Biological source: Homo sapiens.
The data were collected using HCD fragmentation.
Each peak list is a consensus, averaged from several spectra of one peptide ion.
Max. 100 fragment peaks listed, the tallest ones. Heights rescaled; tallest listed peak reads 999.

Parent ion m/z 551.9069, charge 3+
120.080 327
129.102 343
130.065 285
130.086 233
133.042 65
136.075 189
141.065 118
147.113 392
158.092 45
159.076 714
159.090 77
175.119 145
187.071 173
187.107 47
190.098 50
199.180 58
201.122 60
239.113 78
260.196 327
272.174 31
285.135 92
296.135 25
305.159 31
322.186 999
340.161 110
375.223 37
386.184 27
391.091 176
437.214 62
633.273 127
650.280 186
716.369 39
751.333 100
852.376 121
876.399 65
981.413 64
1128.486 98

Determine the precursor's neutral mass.
1652.699 Da, obtained as 3 × (m/z − 1.00728).

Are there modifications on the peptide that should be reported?
Yes. On the peptide: carbamidomethylation on C10.

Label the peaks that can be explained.
120.080 [Imm-F]; 129.102 [y1-H2O]; 130.086 [y1-NH3]; 133.042 [Imm-C(cam)]; 147.113 [y1]; 159.076 [a2]; 187.071 [b2]; 239.113 [internal TH]; 260.196 [y2]; 285.135 [internal HF]; 340.161 [internal TTH]; 375.223 [y3]; 386.184 [internal THF]; 391.091 [internal C(+57.02)DD]; 633.273 [y10++]; 650.280 [y5]; 751.333 [y6]; 852.376 [y7]; 981.413 [y8]; 1128.486 [y9]

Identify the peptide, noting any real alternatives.
DATTHFETTC(+57.02)DDIK (99%)

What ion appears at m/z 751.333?
m/z 751.333, ion y6, the last 6 residues (TCDDIK), charge 1+.

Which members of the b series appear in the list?
b2.